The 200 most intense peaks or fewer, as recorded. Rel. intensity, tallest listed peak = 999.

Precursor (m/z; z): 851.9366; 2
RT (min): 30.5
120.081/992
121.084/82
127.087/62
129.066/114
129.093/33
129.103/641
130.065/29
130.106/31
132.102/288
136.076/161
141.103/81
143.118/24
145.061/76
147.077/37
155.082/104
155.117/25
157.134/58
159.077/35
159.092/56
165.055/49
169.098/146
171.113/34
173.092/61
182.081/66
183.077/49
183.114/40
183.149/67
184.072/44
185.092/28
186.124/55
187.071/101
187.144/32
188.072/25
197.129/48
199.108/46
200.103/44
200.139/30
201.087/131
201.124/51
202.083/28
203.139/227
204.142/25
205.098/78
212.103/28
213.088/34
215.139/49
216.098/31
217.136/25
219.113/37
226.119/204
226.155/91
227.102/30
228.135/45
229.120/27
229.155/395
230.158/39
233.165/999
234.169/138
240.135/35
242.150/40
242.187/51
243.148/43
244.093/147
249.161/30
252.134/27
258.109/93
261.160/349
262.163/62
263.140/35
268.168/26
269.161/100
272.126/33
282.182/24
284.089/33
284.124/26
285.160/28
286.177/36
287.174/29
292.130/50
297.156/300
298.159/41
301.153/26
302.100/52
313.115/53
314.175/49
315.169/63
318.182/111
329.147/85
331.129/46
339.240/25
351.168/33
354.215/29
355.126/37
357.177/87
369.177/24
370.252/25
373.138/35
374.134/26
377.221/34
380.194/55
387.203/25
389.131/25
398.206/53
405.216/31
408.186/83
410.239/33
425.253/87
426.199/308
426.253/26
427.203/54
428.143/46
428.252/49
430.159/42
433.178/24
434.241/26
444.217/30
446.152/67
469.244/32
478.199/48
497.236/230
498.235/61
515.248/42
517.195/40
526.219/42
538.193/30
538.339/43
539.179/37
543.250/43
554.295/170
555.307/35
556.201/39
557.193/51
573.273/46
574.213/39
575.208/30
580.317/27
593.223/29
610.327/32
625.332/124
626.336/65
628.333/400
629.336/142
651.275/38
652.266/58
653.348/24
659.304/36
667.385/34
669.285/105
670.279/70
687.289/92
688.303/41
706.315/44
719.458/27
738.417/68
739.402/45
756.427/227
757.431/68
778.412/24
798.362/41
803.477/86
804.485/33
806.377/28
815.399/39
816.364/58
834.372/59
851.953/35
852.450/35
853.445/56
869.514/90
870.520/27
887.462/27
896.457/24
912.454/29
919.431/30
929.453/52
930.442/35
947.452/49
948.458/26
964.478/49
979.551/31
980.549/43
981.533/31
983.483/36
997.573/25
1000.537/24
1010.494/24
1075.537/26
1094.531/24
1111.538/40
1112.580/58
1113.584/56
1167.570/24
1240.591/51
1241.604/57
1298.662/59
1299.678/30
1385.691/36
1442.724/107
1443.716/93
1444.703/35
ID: LFGSGEDQLKPAGAEAL
Conf.: 99%
Modified residues: none | Molecular formula: C75H119N19O26 | Monoisotopic mass: 1701.8574 Da | Bonds covered: 9 of 16 | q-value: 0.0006 | Precursor neutral mass: 1701.859 Da
Identified fragments: 132.10 is y1, 203.14 is y2, 628.33 is y7, 756.43 is y8, 869.51 is y9, 997.57 is y10, 1298.66 is y13, 1385.69 is y14, 1442.72 is y15, 261.16 is b2, 318.18 is b3, 405.22 is b4, 834.37 is b8, 947.45 is b9, 1075.54 is b10, 314.18 is y3-H2O, 610.33 is y7-H2O, 738.42 is y8-H2O, 739.40 is y8-NH3, 979.55 is y10-H2O, 980.55 is y10-NH3, 243.15 is b2-H2O, 387.20 is b4-H2O, 573.27 is b6-H2O, 233.17 is a2, 377.22 is a4, 184.07 is internal-GSG-H2O, 200.10 is internal-AGA, 202.08 is internal-GSG, 226.12 is internal-PAG, 258.11 is internal-GAE, 272.13 is internal-AEA, 284.09 is internal-GED-H2O, 292.13 is internal-FGS, 297.16 is internal-PAGA, 302.10 is internal-GED, 329.15 is internal-AGAE, 331.13 is internal-GSGE, 339.24 is internal-LKP, 354.22 is internal-KPAG, 355.13 is internal-EDQ-H2O, 357.18 is internal-DQL, 373.14 is internal-EDQ, 389.13 is internal-SGED, 426.20 is internal-PAGAE, 430.16 is internal-GEDQ, 497.24 is internal-PAGAEA, 120.08 is imm(F), 121.08 is imm(F) isotope, 204.14 is y2 isotope, 234.17 is a2 isotope, 262.16 is b2 isotope, 298.16 is internal-PAGA isotope, 427.20 is internal-PAGAE isotope, 498.24 is internal-PAGAEA isotope, 629.34 is y7 isotope, 757.43 is y8 isotope, 870.52 is y9 isotope, 948.46 is b9 isotope, 1443.72 is y15 isotope

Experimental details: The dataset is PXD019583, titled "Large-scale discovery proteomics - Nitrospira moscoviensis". The sample was taken from Nitrospira moscoviensis. The sample: strain: M-1; genome: NZ_CP011801.1; material: cells; medium: NOB mineral salts medium with nitrite; setting: membrane bioreactor, steady state; extract: membrane protein fraction (DDM solubilised). Digested with chymotrypsin. Which instrument? Q Exactive.